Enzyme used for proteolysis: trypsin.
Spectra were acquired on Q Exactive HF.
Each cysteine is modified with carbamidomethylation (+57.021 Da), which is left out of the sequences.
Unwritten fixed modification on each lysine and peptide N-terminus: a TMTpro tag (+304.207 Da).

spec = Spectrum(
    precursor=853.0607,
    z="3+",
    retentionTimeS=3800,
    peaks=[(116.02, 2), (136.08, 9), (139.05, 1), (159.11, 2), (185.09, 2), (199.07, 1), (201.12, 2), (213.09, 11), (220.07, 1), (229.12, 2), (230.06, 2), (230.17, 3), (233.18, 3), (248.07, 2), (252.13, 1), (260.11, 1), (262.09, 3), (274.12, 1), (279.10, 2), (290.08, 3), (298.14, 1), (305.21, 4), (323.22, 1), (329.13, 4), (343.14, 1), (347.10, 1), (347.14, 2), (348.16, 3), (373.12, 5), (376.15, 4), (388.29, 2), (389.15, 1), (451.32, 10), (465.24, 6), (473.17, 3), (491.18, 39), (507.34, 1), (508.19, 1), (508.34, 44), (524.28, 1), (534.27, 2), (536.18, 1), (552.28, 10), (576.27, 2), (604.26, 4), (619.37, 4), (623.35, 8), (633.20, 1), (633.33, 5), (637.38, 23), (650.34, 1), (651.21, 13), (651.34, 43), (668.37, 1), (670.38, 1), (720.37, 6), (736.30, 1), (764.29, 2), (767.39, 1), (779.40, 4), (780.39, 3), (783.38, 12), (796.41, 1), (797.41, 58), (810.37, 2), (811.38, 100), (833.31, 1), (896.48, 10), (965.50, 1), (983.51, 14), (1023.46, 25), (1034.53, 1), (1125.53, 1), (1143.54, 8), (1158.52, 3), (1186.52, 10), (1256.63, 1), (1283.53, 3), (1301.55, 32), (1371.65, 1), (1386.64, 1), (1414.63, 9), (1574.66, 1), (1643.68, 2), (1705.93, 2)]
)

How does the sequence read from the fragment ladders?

Precursor (3+) at m/z 853.0607: neutral mass 2556.160 Da.

y ladder from the C-terminus, baseline water + proton = 19.018:
y1 451.32: +432.30 = K(+304.21)
y2 508.34: +57.02 = G
y3 637.38: +129.04 = E
y4 797.41: +160.03 = C(+57.02)
y5 896.48: +99.07 = V
y6 983.51: +87.03 = S
y7 1143.54: +160.03 = C(+57.02)
y8 1256.63: +113.09 = L/I
y9 1371.65: +115.02 = D
Subtract the last y ion from the whole peptide (MH+): 1185.52 = unidentified residues

Beginning at a proton (1.007), read the b ions from the N-terminus:
b1 465.24: +464.23 = C(+57.02) with the terminal +304.21
b2 552.28: +87.04 = S
b3 651.34: +99.06 = V
b4 811.38: +160.04 = C(+57.02)
b6 1023.46: +212.08 = tentatively D + P, order unknown
b7 1186.52: +163.06 = Y
b8 1301.55: +115.03 = D
b9 1414.63: +113.08 = L/I
b10 1574.66: +160.03 = C(+57.02)

Partial sequence: CSVC[gap 212.08]YDLCSVCEGK. L = Leu or Ile.

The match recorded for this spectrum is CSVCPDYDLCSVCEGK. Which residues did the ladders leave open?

The gap of 212.08 is PD, calculated 212.080.
Calculated mass 2556.161 Da; observed 2556.160 Da.

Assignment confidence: 0.99
Explained peaks:
136.08 → imm Y
185.09 → int PD-CO
201.12 → int DL-CO
213.09 → int PD
220.07 → int CS-CO
229.12 → int DL
230.06 → int CS-H2O
248.07 → int CS
260.11 → int VC
262.09 → int CE-CO
274.12 → int LC
279.10 → int DY
290.08 → int CE
305.21 → tag ion
329.13 → int SVC-H2O
347.10 → int CEG
347.14 → int SVC
373.12 → int CPD
376.15 → int PDY
389.15 → int DLC
451.32 → y1
465.24 → b1
491.18 → int PDYD
508.34 → y2
524.28 → a2
534.27 → b2-H2O
536.18 → int CPDY
552.28 → b2
604.26 → int PDYDL
619.37 → y3-H2O
623.35 → a3
633.33 → b3-H2O
637.38 → y3
651.34 → b3
764.29 → int PDYDLC
779.40 → y4-H2O
780.39 → y4-NH3
783.38 → a4
797.41 → y4
811.38 → b4
896.48 → y5
965.50 → y6-H2O
983.51 → y6
1023.46 → b6
1125.53 → y7-H2O
1143.54 → y7
1158.52 → a7
1186.52 → b7
1256.63 → y8
1283.53 → b8-H2O
1301.55 → b8
1371.65 → y9
1386.64 → a9
1414.63 → b9
1574.66 → b10
1643.68 → b11-H2O